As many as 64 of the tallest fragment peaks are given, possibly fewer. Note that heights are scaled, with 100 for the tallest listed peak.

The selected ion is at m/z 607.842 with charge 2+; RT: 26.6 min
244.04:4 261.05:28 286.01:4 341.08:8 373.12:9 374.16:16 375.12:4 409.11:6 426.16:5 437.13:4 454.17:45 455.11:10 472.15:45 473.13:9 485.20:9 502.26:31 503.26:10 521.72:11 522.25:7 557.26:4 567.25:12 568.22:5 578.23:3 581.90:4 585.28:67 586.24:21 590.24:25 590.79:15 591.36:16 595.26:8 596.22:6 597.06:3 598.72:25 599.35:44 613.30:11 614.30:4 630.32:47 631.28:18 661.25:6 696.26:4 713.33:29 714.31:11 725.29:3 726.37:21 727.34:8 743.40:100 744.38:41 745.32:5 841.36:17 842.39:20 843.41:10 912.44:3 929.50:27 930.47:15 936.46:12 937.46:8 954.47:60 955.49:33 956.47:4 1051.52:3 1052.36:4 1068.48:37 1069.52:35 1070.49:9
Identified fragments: y3 = 373.12, y6 = 630.32, y7 = 743.40, y10^2+ = 522.25, b5 = 585.28, b8 = 842.39, y6-NH3 = 613.30, b4-H2O = 454.17, b5-H2O = 567.25, a5 = 557.26, b4 or y4 = 472.15, b7-NH3 or y7-NH3 = 726.37, precursor-H2O^2+ = 598.72, b5 isotope = 586.24, y6 isotope = 631.28, y7 isotope = 744.38, b8 isotope = 843.41
Plausible peptides:
- [Acetyl]-EAKTLGTVTPR 0.60
Observed mass: 1213.669 Da

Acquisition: The sample derives from Homo sapiens. Digestion protease: trypsin. MS instrument: LTQ Orbitrap Velos. Low-resolution MS/MS; allow 0.5 m/z on fragment masses.